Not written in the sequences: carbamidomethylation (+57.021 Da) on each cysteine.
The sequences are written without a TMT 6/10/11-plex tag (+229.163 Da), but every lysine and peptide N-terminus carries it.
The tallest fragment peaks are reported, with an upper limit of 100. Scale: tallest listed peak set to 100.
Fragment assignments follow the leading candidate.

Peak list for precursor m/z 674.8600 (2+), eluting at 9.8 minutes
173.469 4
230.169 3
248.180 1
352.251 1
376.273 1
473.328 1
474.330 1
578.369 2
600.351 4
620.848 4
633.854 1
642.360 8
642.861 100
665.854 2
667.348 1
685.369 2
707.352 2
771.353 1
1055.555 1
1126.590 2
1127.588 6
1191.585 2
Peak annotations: p-CH4SO²⁺ 642.861 | intact tag 230.169 | y(3) 578.369 | b(5)-CH4SO 707.352 | p-H2O²⁺ 665.854 | b(5) 771.353 | y(1) 376.273
Putative IDs:
1) GM[+15.9949]TVDTTK plus a sodium ion in place of a proton (+21.982 Da), site not determined: outside chance
Neutral mass: 1347.705 Da

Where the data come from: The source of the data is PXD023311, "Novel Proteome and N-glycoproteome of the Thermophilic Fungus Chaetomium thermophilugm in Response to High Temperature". This sample is of Thermochaetoides thermophila origin. Experimental condition: strain: CGMCC 3.17990; material: mycelium; medium: CCM medium; time: 3 days growth; temperature: 30, 50 and 55 °C mixed in one TMT set; fraction: 14. The protease used was trypsin. Note that the data were acquired on Q Exactive Plus with HCD fragmentation.